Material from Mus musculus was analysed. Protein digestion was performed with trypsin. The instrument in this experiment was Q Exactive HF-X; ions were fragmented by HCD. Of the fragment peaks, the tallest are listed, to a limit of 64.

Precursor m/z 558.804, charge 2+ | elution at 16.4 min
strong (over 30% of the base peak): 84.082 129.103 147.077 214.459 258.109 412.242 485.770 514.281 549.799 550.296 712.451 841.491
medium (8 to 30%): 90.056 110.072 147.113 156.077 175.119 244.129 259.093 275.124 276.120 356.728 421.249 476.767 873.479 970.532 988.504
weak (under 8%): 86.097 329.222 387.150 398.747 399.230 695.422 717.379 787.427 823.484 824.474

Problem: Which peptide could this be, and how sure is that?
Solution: KDRIAKEEGA, secure, 99%

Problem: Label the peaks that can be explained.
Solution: y1 = 90.056, y2 = 147.077, y3 = 276.120, y7 = 717.379, y8 = 873.479, y9 = 988.504, b2 = 244.129, b6 = 712.451, b6^2 = 356.728, b7 = 841.491, b7^2 = 421.249, b8 = 970.532, b8^2 = 485.770, b9^2 = 514.281, y3-H2O = 258.109, y4-H2O = 387.150, b6-NH3 = 695.422, b7-H2O = 823.484, b7-H2O^2 = 412.242, b8-H2O^2 = 476.767, prec-H2O^2 = 549.799, prec-NH3^2 = 550.296, internal EE = 259.093, Imm-K-NH3 = 84.082, Imm-L/I = 86.097

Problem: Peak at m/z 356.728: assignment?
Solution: That peak, m/z 356.728, is b6^2: the first 6 residues (KDRIAK), charge 2+.

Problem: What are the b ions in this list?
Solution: b2, b6, b7, b8 and b9.